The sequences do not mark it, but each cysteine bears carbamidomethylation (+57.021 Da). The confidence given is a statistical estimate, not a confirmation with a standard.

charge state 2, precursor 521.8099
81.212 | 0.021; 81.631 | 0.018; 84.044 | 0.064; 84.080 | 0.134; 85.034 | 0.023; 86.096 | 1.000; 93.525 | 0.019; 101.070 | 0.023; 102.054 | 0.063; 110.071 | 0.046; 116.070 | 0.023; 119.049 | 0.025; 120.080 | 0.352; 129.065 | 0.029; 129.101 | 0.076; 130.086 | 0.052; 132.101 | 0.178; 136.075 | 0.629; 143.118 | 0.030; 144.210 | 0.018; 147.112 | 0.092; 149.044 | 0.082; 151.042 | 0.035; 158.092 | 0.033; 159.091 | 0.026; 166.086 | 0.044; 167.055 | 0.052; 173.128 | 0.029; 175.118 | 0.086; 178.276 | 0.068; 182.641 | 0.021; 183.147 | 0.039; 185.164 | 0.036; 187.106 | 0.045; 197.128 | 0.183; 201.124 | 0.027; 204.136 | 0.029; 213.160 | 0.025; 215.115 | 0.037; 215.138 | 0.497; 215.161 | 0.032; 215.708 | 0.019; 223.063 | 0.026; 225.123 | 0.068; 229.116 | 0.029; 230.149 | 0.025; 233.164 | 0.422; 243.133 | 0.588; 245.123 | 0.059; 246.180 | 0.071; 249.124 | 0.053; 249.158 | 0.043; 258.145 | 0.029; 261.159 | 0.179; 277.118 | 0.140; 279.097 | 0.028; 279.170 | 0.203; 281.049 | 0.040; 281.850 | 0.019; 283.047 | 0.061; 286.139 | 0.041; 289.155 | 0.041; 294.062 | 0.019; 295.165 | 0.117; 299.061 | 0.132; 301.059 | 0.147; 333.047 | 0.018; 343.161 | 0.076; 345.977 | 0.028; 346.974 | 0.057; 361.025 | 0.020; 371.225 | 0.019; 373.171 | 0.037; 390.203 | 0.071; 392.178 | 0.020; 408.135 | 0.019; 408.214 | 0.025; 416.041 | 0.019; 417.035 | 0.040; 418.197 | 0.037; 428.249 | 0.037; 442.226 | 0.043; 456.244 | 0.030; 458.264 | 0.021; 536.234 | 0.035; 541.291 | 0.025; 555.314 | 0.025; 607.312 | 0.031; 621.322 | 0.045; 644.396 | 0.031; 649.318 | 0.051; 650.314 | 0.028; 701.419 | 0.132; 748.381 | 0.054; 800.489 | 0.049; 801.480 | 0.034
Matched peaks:
y1 147.112
y2 246.180
y6 644.396
y7 701.419
y8 800.489
b2 243.133
b5 456.244
y1-H2O 129.101
y1-NH3 130.086
b2-H2O 225.123
a1 102.054
a2 215.138
a5 428.249
GLD internal 286.139
GGLD internal 343.161
imm(E-H2O) 84.044
imm(K-NH3) 84.080
imm(L/I) 86.096
Putative IDs:
- ELVGGLDIVK, probability 99%
Molecular formula: C47H83N11O15 | Mass error: -1.7 ppm | Share of listed intensity explained: 38% | Bond coverage: 6 of 9 | Protein: Glutaredoxin-3 (GLRX3, O76003) | Organism: Homo sapiens | Neutral mass: 1041.605 Da | Order taken from the database: E1-L2, L6-I8

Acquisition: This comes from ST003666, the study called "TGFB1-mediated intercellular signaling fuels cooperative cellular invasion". Origin (species): Homo sapiens. Sample details: material: conditioned medium; strain: follower subpopulation. The proteins underwent trypsin digestion. Mass spectrometer Thermo Orbitrap Fusion Lumos Tribrid, fragmentation HCD.